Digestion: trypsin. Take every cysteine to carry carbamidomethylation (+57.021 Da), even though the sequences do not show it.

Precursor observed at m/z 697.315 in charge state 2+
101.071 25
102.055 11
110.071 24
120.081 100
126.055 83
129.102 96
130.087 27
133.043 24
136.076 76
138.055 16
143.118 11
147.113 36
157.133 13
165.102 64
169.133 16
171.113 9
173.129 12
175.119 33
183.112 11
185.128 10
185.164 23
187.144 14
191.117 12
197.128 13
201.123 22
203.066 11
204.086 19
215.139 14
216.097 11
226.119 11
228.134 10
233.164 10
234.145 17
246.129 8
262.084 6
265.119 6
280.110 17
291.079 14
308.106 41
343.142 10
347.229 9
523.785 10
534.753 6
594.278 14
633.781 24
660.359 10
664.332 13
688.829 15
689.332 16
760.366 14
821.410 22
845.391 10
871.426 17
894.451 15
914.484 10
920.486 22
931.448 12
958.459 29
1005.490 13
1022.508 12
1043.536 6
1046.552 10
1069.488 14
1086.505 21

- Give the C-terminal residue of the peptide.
  K, lysine.

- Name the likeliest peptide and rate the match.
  {"FCQSFM(+15.99)TELSK": "90%"}

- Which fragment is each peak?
  101.071 is imm Q | 102.055 is imm E | 120.081 is imm F | 129.102 is y1-H2O | 130.087 is y1-NH3 | 133.043 is imm C(cam) | 147.113 is y1 | 234.145 is y2 | 280.110 is a2 | 308.106 is b2 | 347.229 is y3 | 534.753 is y9-H2O++ | 660.359 is y6-CH4SO | 871.426 is y7 | 894.451 is y8-CH4SO | 958.459 is y8 | 1022.508 is y9-CH4SO | 1069.488 is y9-NH3 | 1086.505 is y9